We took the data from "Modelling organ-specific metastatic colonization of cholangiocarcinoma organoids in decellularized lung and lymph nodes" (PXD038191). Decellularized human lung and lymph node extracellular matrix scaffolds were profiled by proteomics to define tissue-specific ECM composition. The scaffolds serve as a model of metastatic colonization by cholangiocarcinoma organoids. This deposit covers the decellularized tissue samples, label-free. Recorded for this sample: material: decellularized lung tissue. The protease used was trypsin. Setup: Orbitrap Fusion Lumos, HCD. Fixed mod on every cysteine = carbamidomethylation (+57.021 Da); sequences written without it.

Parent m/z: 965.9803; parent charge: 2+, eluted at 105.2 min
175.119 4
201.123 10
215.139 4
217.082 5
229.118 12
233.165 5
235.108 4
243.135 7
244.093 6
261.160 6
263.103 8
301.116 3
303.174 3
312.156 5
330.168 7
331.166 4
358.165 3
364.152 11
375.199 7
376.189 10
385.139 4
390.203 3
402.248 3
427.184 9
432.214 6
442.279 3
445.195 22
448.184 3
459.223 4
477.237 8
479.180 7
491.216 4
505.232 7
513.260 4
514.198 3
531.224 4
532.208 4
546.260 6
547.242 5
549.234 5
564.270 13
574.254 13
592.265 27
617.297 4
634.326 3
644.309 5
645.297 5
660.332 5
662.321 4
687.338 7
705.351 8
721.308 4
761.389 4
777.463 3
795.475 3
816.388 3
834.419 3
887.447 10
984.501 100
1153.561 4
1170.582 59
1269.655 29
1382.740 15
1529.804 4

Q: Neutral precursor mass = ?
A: With 1.00728 as the proton mass, (m/z − 1.00728) × 2 = 1929.946 Da.

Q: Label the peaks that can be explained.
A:
mz,ion
175.119,y1
201.123,internal VE-CO
217.082,b2
229.118,internal VE
233.165,internal FL-CO
261.160,internal FL
301.116,internal N[Deamidated]AN
385.139,b4-NH3
402.248,y3
448.184,internal N[Deamidated]ANF
531.224,b5-H2O
532.208,b5-NH3
549.234,b5
634.326,a6
644.309,b6-H2O
645.297,b6-NH3
662.321,b6
761.389,b7
887.447,y7
984.501,y8
1153.561,y9-NH3
1170.582,y9
1269.655,y10
1382.740,y11
1529.804,y12

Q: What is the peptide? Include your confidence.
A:
1. TN[Deamidated]ANFLVWPPCVEVQR 0.98

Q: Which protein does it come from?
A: Platelet-derived growth factor subunit B (PDGFB, P01127), residues 114 to 129.